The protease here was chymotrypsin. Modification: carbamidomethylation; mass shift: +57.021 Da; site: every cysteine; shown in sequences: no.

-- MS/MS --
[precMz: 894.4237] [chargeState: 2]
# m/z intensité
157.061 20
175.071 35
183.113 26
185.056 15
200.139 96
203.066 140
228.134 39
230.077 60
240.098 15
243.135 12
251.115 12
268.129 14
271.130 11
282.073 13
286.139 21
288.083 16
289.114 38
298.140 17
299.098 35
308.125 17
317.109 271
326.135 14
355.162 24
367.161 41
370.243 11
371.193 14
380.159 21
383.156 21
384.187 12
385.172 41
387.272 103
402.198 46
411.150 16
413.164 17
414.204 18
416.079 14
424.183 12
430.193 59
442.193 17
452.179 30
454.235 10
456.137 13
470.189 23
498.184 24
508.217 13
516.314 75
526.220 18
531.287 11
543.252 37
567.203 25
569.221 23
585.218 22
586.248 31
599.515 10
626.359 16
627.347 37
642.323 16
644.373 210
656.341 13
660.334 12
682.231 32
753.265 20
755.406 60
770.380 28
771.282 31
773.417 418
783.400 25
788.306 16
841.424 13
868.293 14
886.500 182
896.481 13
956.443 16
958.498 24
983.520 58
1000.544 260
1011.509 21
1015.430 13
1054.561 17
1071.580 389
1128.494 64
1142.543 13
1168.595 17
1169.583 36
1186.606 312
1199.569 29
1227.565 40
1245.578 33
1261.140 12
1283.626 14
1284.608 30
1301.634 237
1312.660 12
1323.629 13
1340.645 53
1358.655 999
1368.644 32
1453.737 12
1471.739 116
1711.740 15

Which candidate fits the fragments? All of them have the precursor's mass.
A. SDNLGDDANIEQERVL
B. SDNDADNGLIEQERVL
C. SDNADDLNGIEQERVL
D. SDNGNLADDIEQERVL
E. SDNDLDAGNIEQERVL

The answer is A.

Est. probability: 99%
What each peak is:
387.27,y3
516.31,y4
644.37,y5
773.42,y6
886.50,y7
1000.54,y8
1071.58,y9
1186.61,y10
1301.63,y11
1358.66,y12
1471.74,y13
203.07,b2
317.11,b3
430.19,b4
788.31,b8
1015.43,b10
370.24,y3-NH3
626.36,y5-H2O
627.35,y5-NH3
755.41,y6-H2O
983.52,y8-NH3
1054.56,y9-NH3
1168.60,y10-H2O
1169.58,y10-NH3
1283.63,y11-H2O
1284.61,y11-NH3
1340.65,y12-H2O
1453.74,y13-H2O
185.06,b2-H2O
299.10,b3-H2O
413.16,b4-NH3
470.19,b5-NH3
585.22,b6-NH3
771.28,b8-NH3
175.07,a2
289.11,a3
402.20,a4
200.14,int(NL-CO)
228.13,int(NL)
230.08,int(DN)
243.14,int(IE)
286.14,int(LGD)
288.08,int(GDD)
371.19,int(IEQ)
543.25,int(EQER)